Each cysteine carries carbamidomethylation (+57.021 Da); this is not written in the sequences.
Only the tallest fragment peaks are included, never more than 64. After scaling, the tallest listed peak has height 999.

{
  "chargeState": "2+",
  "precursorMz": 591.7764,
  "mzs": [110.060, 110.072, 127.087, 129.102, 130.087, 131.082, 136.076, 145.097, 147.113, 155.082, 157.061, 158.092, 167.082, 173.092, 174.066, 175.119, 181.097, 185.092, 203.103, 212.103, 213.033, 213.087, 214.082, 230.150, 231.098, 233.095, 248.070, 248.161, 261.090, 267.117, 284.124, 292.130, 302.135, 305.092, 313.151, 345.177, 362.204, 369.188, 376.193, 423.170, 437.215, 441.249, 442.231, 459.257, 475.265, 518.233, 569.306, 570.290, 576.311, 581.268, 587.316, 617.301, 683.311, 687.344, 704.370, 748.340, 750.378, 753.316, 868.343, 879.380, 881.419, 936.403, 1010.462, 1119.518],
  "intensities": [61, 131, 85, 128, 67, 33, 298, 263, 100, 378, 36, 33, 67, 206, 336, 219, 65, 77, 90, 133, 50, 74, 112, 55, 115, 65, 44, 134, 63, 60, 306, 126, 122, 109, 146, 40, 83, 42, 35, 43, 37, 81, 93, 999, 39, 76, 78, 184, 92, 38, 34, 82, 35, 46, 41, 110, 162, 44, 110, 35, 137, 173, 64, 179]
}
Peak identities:
147.113: y1
248.161: y2
362.204: y3
459.257: y4
587.316: y5
750.378: y6
881.419: y7
1010.462: y8
173.092: b2
302.135: b3
129.102: y1-H2O
130.087: y1-NH3
230.150: y2-H2O
345.177: y3-NH3
441.249: y4-H2O
442.231: y4-NH3
569.306: y5-H2O
570.290: y5-NH3
155.082: b2-H2O
284.124: b3-H2O
145.097: a2
203.103: int(TE-CO)
212.103: int(PN)
213.087: int(TE-H2O)
231.098: int(TE)
233.095: int(EM-CO)
261.090: int(EM)
292.130: int(YQ)
313.151: int(PNT)
423.170: int(MYQ)
136.076: Imm-Y
Match: ATEMYQPNTK
Estimated confidence: confident
Mods: none
Chemical formula: C50H79N13O18S
Calculated mass: 1181.5387 Da
Matched intensity: 64%
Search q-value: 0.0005
Order not fixed by the main ion series: A1-T2

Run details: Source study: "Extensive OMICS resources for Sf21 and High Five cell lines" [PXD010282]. Species listed for the study: Spodoptera frugiperda and Trichoplusia ni. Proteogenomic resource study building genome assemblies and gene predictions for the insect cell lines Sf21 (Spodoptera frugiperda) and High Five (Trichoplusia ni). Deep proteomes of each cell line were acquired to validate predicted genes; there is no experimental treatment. Experimental condition: strain: Sf21; material: cells; extract: tryptic peptides, high pH reversed-phase prefractionated; method: MaxQuant Andromeda peak list, HCD FTMS. Peptides were produced with trypsin as the protease. Multiply charged fragments may be listed at their singly charged m/z, since the data were charge-deconvoluted.